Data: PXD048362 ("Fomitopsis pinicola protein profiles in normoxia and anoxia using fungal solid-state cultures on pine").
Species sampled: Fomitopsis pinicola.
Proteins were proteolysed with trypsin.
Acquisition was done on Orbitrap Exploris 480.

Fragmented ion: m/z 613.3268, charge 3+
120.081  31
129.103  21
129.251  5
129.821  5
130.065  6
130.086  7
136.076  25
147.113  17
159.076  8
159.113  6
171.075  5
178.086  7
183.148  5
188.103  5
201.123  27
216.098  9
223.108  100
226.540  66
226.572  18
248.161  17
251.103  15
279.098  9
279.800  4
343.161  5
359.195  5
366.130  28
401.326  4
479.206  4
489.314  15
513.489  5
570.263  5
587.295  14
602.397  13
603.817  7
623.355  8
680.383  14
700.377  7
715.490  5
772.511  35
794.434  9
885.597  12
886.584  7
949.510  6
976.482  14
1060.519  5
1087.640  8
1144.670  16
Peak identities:
ion	m/z
y1	147.113
y4	489.314
y5	602.397
y6	715.490
y7	772.511
y8	885.597
y10	1087.640
y11	1144.670
y12++	623.355
y13++	680.383
y15++	794.434
b2	251.103
b3	366.130
b4	479.206
y1-H2O	129.103
y1-NH3	130.086
a2	223.108
internal-TG	159.076
internal-NT-CO	188.103
internal-LS	201.123
internal-NT	216.098
internal-YD	279.098
internal-DIN	343.161
imm Y	136.076
Top hit: SYDINTGSDIGLLSVRK
Chance of being right: 99%
Modifications: none | Elemental formula: C79H132N22O28 | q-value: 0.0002 | Neutral mass: 1836.959 Da